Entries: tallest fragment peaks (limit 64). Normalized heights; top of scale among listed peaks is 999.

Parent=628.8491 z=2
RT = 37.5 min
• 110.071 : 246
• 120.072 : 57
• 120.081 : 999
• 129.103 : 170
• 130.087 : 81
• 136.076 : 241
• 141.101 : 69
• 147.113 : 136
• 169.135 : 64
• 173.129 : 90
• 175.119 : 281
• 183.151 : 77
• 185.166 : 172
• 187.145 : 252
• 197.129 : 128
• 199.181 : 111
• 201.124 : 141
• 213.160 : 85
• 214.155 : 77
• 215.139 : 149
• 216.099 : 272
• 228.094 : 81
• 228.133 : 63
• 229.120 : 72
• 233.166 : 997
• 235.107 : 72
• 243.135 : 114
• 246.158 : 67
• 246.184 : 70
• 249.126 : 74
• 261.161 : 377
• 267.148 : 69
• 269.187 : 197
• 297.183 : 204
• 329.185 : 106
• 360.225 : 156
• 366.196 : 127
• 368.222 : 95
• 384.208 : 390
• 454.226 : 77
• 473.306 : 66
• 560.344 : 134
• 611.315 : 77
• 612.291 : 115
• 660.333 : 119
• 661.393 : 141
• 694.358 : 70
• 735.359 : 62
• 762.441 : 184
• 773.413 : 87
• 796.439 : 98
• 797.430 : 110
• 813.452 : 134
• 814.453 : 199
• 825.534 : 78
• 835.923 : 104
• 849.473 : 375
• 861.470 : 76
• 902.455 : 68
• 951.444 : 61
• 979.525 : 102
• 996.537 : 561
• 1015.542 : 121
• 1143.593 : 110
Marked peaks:
  147.11 y1
  246.18 y2
  360.23 y3
  473.31 y4
  560.34 y5
  661.39 y6
  762.44 y7
  849.47 y8
  996.54 y9
  1143.59 y10
  261.16 b2
  129.10 y1-H2O
  130.09 y1-NH3
  979.53 y9-NH3
  233.17 a2
  173.13 int SL-CO
  201.12 int SL
  235.11 int FS
  120.08 immonium F
Peptide: LFFSTTSLNVK
Match probability: 99%
Chemical formula: C59H93N13O17; Calculated mass: 1255.6812 Da; Error: +1.9 ppm; Cleavages seen: 10 of 10; Taxon: Drosophila melanogaster

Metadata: Sample origin: Drosophila melanogaster. Protease used: trypsin.